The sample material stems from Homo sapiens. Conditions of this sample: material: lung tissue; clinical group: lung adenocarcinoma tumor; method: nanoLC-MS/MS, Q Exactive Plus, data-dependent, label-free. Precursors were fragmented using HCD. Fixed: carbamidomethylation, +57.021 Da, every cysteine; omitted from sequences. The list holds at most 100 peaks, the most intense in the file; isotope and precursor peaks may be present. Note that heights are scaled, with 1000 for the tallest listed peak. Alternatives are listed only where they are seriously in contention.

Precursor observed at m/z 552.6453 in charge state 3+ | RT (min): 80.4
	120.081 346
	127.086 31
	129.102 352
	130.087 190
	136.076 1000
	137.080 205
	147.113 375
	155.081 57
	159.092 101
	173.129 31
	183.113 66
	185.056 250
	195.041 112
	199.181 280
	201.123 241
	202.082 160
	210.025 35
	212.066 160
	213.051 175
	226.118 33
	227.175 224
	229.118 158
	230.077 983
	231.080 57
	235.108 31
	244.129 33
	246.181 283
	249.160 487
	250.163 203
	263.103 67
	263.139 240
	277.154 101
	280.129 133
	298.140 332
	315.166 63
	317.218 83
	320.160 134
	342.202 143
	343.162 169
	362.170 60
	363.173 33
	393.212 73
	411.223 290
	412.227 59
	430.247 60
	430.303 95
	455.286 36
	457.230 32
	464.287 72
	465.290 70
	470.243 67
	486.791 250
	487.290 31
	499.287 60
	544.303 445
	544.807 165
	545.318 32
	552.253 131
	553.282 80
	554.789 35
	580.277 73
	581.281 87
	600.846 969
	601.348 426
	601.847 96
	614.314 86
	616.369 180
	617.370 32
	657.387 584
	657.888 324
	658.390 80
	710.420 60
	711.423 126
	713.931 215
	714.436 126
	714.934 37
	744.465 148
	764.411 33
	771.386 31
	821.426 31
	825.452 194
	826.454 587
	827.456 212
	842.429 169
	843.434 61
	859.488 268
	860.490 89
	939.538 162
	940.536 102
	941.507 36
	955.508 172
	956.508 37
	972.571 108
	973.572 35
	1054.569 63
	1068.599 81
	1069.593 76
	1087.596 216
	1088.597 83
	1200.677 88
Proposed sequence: DNLLLDIDKADAIVK
Confidence: high, 99%
Modified residues: none
Molecular formula: C73H126N18O25
Calculated mass: 1654.9142 Da
Error: -0.0 ppm
Share of listed intensity explained: 55%
Bond coverage: 11 of 14
Residues the ladder does not order: D1-N2, A10-D11, A12-I13
Assignments:
129.102	y1-H2O
130.087	y1-NH3
147.113	y1
199.181	internal LL-CO
201.123	internal LD-CO
202.082	a2
212.066	b2-H2O
213.051	b2-NH3
227.175	internal LL
229.118	internal LD
230.077	b2
231.080	b2 iso1
244.129	internal DK
246.181	y2
315.166	a3
342.202	internal LLD
343.162	b3
430.247	y8++
430.303	y4
455.286	internal LLLD
457.230	internal LDID
486.791	y9++
487.290	y9++ iso1
544.303	y10++
544.807	y10++ iso1
600.846	y11++
601.348	y11++ iso1
601.847	y11++ iso2
616.369	y6
617.370	y6 iso1
657.387	y12++
657.888	y12++ iso1
658.390	y12++ iso2
713.931	y13++
714.436	y13++ iso1
714.934	y13++ iso2
744.465	y7
859.488	y8
860.490	y8 iso1
972.571	y9
973.572	y9 iso1
1087.596	y10
1088.597	y10 iso1
1200.677	y11